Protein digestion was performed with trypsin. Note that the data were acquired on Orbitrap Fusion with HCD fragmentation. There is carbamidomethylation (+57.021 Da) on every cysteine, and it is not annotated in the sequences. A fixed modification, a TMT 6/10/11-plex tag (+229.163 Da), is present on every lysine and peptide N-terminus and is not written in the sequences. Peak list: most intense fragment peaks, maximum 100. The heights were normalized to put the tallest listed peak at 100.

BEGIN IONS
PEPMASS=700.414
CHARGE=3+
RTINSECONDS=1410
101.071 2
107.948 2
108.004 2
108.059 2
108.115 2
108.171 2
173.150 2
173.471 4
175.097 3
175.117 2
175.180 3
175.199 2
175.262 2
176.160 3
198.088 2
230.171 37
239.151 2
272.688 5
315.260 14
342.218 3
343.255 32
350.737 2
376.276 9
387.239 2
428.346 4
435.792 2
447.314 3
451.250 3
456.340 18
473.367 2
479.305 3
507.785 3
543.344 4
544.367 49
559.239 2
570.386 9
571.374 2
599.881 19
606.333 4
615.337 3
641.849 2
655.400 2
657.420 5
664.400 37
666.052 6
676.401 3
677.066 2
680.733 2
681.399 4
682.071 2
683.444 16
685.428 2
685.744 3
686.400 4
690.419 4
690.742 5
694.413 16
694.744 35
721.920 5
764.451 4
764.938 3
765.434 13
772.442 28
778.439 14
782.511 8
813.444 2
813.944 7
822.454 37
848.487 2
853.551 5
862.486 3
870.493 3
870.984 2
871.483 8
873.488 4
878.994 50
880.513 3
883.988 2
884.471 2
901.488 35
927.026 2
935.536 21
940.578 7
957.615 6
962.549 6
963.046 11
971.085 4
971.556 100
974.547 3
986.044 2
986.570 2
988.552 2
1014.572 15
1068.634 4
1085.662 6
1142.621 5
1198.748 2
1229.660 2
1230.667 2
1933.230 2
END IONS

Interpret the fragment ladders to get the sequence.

The precursor appears at m/z 700.414 with charge 3+; its neutral mass is 2098.220 Da.

y series, read from the C-terminus, starting from water plus a proton (19.018):
y1 376.276: +357.258 = K(+229.16)
y2 447.314: +71.038 = A
y3 544.367: +97.053 = P
y? 957.615: +413.248 = an open gap
y? 1085.662: +128.047 = Q
y? 1198.748: +113.086 = L/I
From the last y ion up to MH+: 900.48 = an open gap

Reading from the N-terminal end, the b series starts at a proton (1.007):
b1 343.255: +342.248 = L/I with the terminal +229.16
b2 456.340: +113.085 = L/I
b3 570.386: +114.046 = N
b4 657.420: +87.034 = S
b5 772.442: +115.022 = D
b6 901.488: +129.046 = E
b7 1014.572: +113.084 = L/I
b8 1142.621: +128.049 = Q
b9 1229.660: +87.039 = S

Given the precursor mass, the b ion at 1229.660 and the y ion at 544.367 break bonds that are 326.21 apart: an open gap

These singly charged ions give only part of the sequence: LLNSDELQS[326.21 Da]PAK. Leu and Ile weigh the same, so both are written L.

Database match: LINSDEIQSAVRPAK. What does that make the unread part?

AVR accounts for the 326.21 gap (calc. 326.207).
Peptide mass: 2098.215 Da (calculated).

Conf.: almost certain
Peak labels: {"y1 +K": 376.28, "y2 +A": 447.31, "y3 +P": 544.37, "y3^2": 272.69, "y4^2 +R": 350.74, "y6^2 +AV": 435.79, "y7 +S": 957.62, "y7^2": 479.31, "y8 +Q": 1085.66, "y8^2": 543.34, "y9 +I": 1198.75, "y9^2": 599.88, "y10^2 +E": 664.40, "y11^2 +D": 721.92, "y12^2 +S": 765.43, "y13^2 +N": 822.45, "y14^2 +I": 878.99, "b1 +L": 343.26, "b2 +I": 456.34, "b3 +N": 570.39, "b4 +S": 657.42, "b5 +D": 772.44, "b6 +E": 901.49, "b7 +I": 1014.57, "b8 +Q": 1142.62, "b9 +S": 1229.66, "b12^2 +AVR": 778.44, "b14^2 +PA": 862.49, "y4-NH3": 683.44, "y5-NH3": 782.51, "y6-NH3": 853.55, "y7-NH3": 940.58, "y8-NH3": 1068.63, "y10-H2O^2": 655.40, "y13-H2O^2": 813.44, "y13-NH3^2": 813.94, "y14-NH3^2": 870.49, "b6-NH3": 884.47, "a1": 315.26, "a2": 428.35, "a6": 873.49, "a7": 986.57, "parent-H2O^3": 694.41, "parent-NH3^3": 694.74, "imm. Q": 101.07, "tag ion": 230.17, "b9+i": 1230.67}